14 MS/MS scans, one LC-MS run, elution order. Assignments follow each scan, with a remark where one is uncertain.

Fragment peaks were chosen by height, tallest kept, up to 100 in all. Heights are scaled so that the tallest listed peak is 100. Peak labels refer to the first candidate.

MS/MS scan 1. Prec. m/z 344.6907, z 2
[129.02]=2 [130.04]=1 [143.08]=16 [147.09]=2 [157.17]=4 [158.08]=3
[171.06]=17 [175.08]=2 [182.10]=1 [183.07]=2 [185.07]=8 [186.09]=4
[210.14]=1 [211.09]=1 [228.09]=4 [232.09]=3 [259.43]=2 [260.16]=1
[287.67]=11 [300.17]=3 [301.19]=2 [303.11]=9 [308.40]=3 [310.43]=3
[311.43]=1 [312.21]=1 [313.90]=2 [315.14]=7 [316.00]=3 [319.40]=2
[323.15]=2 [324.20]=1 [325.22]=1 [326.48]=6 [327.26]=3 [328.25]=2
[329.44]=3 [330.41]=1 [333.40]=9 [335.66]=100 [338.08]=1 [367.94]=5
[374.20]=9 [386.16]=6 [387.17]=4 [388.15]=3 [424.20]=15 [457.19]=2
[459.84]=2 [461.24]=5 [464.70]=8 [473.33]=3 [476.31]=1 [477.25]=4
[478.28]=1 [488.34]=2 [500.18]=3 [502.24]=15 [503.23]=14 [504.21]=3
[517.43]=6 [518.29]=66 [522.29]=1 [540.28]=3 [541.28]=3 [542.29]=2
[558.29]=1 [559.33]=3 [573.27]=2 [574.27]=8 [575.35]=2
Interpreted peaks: 175.08 y1 +R | 232.09 y2 +G | 303.11 y3 +A | 374.20 y4 +A | 461.24 y5 +S | 518.29 y6 +G | 171.06 b2 +GL | 228.09 b3 +G | 315.14 b4 +S | 386.16 b5 +A | 457.19 b6 +A | 143.08 a2 | 335.66 precursor-18^2+
Candidate sequences:
1) GLGSAAGR (confidence 95%)

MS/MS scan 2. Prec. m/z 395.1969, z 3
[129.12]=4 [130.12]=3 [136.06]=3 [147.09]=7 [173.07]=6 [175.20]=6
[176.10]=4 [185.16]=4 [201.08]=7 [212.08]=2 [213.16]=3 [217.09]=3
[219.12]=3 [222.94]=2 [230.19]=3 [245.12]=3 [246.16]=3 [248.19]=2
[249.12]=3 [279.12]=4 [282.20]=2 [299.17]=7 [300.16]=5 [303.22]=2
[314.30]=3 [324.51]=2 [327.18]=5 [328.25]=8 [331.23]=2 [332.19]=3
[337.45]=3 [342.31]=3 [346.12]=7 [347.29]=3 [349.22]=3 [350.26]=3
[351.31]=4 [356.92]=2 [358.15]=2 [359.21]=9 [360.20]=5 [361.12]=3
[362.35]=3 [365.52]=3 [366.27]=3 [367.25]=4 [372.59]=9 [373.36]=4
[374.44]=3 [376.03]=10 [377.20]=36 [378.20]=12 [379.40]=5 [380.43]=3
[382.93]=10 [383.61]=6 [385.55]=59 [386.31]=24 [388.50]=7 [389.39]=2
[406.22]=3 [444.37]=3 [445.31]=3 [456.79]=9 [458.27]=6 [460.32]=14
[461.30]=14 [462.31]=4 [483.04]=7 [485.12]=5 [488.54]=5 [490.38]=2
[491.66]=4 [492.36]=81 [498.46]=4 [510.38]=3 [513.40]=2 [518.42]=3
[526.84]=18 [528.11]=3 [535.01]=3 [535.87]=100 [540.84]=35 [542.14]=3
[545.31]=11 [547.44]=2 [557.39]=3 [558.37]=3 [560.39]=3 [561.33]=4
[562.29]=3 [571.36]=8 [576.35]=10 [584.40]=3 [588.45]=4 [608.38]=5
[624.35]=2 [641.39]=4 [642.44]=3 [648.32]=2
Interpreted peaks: none
Candidate sequences: unassigned

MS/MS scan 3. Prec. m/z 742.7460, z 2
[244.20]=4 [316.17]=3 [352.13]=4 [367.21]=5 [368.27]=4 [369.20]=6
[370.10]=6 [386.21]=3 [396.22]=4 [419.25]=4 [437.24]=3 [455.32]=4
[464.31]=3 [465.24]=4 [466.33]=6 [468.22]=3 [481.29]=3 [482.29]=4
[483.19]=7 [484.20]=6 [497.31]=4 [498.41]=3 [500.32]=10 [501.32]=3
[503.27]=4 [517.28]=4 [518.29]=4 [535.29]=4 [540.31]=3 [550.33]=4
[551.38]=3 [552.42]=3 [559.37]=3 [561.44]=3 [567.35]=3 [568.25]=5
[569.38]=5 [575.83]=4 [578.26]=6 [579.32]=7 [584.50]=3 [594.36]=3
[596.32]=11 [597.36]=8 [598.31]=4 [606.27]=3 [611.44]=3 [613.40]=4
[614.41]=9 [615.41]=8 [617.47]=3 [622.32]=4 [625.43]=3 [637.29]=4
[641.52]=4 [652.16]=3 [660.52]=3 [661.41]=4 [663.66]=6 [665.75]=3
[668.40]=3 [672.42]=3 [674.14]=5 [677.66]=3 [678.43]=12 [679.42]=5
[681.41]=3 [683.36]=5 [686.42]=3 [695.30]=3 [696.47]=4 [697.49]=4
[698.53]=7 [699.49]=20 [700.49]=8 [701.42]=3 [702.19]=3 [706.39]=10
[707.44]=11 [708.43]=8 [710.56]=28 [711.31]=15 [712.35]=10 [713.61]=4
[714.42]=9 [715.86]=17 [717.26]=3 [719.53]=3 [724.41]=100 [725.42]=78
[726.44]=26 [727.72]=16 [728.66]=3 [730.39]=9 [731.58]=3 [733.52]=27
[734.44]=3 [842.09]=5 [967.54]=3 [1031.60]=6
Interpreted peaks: none
Candidate sequences: unknown

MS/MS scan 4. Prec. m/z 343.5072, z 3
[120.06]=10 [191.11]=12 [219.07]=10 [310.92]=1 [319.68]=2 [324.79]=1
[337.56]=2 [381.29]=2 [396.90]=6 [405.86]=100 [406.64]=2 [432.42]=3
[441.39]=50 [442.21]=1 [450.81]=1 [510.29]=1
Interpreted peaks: 191.11 y3^2+ +M[Oxidation]SK | 510.29 y4 +E | 319.68 y5^2+ +K | 441.39 b7^2+ | 337.56 precursor-18^3+
Candidate sequences:
1) YNLKEM[Oxidation]SK (confidence 65%)

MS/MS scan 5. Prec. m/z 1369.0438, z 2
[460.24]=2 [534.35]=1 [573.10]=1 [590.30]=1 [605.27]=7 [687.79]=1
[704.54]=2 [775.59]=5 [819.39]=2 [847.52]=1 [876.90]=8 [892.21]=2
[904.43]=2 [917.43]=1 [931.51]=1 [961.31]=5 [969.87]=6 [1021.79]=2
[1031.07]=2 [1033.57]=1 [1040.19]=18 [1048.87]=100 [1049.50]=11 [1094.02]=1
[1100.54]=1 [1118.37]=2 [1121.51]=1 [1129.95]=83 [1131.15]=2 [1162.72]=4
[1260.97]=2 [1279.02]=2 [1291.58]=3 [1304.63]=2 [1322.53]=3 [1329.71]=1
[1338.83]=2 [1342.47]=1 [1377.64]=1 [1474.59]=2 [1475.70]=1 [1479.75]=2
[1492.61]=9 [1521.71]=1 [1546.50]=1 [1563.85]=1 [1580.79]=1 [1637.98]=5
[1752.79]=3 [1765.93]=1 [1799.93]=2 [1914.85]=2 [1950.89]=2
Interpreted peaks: none
Candidate sequences: no peptide assigned

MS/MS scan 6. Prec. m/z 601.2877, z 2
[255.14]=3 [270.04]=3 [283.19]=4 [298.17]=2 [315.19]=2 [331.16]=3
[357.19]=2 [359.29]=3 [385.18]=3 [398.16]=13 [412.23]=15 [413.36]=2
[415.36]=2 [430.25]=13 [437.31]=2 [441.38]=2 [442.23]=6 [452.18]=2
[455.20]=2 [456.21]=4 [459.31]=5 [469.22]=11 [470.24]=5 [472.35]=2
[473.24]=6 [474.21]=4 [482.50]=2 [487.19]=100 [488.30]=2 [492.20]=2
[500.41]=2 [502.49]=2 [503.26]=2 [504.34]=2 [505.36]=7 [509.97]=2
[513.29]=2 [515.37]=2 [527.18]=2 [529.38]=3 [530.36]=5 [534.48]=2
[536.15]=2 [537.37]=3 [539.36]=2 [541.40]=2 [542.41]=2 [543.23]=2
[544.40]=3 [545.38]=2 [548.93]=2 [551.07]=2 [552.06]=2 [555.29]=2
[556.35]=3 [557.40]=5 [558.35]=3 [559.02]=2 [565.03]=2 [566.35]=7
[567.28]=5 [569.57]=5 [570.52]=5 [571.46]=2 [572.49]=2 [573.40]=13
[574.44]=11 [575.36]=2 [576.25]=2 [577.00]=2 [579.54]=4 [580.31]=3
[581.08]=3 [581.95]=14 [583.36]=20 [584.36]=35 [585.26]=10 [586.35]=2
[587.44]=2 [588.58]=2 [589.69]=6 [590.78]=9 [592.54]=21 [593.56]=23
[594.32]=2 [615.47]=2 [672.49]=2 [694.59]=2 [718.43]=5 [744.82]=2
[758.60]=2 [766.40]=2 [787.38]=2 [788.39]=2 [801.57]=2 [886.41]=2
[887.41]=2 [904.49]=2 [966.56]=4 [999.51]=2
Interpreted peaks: none
Candidate sequences: no reliable match

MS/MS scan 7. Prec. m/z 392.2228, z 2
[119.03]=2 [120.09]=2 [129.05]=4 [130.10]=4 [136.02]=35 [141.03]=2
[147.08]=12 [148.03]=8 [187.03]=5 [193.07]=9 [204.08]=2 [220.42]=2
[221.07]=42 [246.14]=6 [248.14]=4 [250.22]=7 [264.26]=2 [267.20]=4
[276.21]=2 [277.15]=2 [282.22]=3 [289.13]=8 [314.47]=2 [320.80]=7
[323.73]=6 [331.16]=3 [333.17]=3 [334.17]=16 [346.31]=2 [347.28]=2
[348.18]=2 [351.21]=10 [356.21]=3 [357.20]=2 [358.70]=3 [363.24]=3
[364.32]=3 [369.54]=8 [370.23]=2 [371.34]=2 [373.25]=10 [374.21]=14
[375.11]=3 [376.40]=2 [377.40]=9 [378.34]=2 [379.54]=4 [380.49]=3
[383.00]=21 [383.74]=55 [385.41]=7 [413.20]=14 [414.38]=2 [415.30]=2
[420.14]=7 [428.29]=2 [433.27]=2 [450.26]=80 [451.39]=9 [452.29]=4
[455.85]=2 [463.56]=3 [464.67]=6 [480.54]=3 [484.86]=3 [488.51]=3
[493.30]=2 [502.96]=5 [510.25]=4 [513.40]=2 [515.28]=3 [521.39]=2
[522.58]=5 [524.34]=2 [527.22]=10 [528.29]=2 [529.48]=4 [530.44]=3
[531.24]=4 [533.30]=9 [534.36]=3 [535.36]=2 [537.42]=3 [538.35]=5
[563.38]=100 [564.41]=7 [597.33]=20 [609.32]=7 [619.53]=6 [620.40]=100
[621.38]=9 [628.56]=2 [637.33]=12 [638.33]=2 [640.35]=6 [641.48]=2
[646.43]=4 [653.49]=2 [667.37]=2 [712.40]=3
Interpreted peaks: 147.08 y1 +K | 246.14 y2 +V | 450.26 y4 +GF | 563.38 y5 +L | 620.40 y6 +G | 221.07 b2 +YG | 334.17 b3 +L | 538.35 b5 +GF | 637.33 b6 +V | 129.05 y1-18 | 433.27 y4-17 | 373.25 b4-18 | 193.07 a2 | 451.39 y4 13C | 564.41 y5 13C | 621.38 y6 13C | 638.33 b6 13C
Candidate sequences:
1) YGLGFVK (confidence 80%)

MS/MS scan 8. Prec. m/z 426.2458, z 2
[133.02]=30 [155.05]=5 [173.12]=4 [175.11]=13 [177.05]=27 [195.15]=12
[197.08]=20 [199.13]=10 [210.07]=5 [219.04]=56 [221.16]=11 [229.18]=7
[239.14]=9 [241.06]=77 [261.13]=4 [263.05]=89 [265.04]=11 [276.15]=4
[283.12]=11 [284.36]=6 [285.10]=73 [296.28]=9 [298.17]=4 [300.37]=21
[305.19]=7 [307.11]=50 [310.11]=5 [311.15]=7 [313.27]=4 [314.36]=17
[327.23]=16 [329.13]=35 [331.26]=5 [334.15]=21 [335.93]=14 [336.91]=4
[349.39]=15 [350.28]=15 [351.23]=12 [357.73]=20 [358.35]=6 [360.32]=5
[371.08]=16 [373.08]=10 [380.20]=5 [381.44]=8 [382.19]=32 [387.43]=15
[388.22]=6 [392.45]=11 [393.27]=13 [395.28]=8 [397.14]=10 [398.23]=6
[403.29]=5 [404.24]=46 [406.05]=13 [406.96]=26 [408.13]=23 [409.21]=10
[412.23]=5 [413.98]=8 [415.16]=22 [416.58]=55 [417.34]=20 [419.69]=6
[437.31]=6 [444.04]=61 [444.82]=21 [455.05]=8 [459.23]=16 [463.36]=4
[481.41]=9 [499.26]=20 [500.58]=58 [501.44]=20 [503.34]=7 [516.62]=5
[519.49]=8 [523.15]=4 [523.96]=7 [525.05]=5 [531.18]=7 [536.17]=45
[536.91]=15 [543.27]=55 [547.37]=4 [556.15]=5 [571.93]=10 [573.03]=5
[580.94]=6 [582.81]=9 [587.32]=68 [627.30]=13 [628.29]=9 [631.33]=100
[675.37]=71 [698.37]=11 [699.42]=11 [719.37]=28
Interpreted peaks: none
Candidate sequences: unidentified

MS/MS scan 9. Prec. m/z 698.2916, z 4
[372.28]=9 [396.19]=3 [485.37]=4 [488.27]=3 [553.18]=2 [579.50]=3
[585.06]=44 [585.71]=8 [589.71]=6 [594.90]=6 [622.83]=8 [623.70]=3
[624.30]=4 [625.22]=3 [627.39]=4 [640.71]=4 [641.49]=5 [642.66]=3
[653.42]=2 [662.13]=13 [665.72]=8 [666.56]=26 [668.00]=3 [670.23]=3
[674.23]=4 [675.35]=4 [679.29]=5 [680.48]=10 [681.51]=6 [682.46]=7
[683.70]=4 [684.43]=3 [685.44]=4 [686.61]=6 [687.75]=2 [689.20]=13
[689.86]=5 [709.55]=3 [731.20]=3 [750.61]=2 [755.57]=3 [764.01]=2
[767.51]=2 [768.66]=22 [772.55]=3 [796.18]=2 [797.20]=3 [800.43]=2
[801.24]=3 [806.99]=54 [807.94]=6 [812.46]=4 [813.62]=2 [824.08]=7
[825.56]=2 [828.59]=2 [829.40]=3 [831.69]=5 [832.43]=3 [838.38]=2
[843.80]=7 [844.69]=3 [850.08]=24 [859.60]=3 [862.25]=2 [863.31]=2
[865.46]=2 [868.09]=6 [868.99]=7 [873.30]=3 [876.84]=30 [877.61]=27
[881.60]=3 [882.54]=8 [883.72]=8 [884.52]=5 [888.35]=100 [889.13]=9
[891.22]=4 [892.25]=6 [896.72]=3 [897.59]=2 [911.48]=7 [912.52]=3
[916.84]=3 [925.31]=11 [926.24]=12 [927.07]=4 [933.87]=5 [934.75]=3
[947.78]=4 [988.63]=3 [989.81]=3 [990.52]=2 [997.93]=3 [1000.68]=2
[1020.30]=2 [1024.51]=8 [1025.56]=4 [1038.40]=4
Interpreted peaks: none
Candidate sequences: not identified

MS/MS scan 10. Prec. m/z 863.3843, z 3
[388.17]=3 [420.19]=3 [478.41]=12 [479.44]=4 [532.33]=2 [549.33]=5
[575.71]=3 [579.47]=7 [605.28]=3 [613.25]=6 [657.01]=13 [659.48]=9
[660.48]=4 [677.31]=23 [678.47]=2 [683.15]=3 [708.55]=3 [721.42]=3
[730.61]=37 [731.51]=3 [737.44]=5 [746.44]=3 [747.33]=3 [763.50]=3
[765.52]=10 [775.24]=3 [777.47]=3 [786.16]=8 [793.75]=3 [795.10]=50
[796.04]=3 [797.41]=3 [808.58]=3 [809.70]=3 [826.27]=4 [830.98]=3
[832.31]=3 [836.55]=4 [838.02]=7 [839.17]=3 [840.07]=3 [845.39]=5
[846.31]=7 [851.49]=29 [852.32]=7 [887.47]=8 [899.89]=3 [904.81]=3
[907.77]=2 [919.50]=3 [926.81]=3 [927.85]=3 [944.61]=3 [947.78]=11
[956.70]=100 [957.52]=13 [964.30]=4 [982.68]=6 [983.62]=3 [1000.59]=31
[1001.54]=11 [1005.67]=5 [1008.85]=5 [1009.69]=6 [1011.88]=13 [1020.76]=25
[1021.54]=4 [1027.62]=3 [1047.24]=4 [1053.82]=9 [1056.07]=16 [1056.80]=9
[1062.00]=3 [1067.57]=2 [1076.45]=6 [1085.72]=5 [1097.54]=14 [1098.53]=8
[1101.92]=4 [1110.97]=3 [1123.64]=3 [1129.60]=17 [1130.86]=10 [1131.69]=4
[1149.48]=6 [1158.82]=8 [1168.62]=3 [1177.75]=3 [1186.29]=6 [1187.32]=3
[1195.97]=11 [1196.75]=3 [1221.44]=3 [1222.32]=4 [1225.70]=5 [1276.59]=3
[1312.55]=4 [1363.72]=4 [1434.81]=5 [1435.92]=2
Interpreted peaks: none
Candidate sequences: none found

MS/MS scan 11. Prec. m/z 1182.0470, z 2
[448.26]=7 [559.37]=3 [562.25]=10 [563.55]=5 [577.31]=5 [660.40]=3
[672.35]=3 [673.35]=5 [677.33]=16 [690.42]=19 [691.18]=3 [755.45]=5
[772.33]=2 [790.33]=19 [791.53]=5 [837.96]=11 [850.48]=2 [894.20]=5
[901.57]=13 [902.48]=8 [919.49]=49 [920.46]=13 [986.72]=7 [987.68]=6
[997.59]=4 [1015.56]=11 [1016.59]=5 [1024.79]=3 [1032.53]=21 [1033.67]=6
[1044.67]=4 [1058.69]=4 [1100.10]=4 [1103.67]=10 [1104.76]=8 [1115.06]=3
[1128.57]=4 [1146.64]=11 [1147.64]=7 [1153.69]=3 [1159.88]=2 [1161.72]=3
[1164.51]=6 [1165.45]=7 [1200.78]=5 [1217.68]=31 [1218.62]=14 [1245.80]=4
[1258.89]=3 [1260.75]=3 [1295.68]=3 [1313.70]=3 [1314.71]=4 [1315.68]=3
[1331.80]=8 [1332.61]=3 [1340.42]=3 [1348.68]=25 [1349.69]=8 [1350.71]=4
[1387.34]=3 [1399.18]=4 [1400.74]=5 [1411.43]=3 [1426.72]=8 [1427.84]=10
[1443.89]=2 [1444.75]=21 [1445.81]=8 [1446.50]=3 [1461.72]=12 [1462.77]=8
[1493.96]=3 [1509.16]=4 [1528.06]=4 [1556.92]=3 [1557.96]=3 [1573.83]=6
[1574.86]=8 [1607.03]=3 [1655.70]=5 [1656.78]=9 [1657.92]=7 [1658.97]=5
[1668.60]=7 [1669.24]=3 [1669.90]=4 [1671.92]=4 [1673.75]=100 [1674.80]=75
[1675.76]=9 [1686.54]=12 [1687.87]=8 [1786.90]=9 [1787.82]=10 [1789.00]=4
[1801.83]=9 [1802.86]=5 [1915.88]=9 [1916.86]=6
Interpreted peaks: none
Candidate sequences: unknown

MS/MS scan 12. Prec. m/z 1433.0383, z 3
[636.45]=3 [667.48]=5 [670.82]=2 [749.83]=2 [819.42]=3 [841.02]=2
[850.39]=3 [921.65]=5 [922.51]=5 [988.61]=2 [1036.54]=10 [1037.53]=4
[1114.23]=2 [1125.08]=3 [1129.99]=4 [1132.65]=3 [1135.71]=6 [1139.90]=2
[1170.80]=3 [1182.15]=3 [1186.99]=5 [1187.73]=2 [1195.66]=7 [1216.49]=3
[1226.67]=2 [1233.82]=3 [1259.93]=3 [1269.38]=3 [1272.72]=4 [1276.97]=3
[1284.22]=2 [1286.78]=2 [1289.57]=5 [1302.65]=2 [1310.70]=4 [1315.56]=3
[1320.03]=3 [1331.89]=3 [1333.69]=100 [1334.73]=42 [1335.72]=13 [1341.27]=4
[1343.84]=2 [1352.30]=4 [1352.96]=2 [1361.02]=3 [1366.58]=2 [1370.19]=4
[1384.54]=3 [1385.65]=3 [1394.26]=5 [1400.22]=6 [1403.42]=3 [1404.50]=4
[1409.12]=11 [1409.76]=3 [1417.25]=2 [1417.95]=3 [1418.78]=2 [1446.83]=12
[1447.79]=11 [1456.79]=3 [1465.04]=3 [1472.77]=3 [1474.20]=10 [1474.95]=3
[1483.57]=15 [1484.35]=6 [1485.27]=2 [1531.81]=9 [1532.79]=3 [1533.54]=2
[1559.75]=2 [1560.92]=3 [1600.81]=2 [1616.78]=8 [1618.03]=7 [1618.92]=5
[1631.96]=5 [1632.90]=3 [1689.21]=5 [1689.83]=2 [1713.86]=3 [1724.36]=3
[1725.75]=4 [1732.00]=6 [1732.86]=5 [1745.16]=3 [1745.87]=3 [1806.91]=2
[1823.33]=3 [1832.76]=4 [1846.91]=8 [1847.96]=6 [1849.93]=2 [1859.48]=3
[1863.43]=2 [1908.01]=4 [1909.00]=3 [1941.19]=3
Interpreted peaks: none
Candidate sequences: no peptide assigned

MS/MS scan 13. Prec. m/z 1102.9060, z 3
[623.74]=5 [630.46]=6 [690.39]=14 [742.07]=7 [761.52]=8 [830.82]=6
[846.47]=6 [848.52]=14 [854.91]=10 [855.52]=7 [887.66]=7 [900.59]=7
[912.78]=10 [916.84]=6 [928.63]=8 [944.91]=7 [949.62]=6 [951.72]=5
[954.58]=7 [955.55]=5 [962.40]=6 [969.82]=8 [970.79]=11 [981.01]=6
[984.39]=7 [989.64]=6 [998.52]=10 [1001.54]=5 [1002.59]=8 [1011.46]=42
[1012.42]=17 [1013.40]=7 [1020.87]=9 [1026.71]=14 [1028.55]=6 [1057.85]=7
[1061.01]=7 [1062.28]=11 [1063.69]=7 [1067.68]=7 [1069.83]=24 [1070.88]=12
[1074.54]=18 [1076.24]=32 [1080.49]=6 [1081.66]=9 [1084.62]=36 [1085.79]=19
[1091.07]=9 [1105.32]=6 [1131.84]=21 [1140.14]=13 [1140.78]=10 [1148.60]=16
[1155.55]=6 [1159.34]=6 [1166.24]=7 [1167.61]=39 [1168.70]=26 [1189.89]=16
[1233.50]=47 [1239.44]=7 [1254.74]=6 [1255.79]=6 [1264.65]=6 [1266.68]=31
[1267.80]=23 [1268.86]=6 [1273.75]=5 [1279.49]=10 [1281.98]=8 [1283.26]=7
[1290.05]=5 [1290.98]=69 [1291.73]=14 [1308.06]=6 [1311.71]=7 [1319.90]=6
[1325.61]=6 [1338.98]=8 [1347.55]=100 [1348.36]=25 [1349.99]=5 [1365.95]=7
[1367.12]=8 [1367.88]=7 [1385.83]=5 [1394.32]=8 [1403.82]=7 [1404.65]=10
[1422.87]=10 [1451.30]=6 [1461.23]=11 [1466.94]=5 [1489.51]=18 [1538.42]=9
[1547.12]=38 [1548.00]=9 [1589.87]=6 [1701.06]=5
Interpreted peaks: none
Candidate sequences: none found

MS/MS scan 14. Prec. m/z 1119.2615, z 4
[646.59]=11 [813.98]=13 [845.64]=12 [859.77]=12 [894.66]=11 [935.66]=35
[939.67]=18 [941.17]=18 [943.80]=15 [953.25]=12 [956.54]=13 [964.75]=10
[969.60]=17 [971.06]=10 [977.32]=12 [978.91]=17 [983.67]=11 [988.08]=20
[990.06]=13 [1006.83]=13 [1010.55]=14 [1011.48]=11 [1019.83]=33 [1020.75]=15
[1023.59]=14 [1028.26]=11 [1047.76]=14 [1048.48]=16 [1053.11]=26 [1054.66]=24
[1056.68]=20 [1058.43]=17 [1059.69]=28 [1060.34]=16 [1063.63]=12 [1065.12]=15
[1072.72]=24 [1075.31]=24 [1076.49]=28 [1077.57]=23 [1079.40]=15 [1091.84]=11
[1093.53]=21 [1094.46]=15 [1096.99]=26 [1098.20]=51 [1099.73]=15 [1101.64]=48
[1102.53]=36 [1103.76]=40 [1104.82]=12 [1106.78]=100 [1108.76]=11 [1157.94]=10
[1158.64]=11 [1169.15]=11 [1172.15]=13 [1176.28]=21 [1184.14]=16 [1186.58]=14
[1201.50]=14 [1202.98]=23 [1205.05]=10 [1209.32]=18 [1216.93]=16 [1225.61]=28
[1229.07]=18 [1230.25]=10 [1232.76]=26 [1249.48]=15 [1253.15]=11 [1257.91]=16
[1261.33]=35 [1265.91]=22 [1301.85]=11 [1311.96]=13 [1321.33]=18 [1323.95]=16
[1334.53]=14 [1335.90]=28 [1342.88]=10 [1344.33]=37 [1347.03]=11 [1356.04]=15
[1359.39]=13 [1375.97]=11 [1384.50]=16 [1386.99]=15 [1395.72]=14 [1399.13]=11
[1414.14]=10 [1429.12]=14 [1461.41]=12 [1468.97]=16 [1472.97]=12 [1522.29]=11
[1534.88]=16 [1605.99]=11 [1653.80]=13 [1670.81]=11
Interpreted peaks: none
Candidate sequences: none found

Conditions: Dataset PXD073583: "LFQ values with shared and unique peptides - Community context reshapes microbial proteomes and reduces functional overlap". Synthetic consortia of gut-derived bacteria were grown as single cultures, pairwise cultures and four-member communities in YCFA medium with wheat straw fiber or fructose as the carbon source. Proteomes of cell pellets and supernatants were profiled to test how community partners, versus carbon source, shape each species' protein abundance and functional overlap. Sample details: medium: YCFA medium. enzyme=trypsin. The experiment used CID for fragmentation. Fragment masses are of low resolution, good to about 0.5 m/z.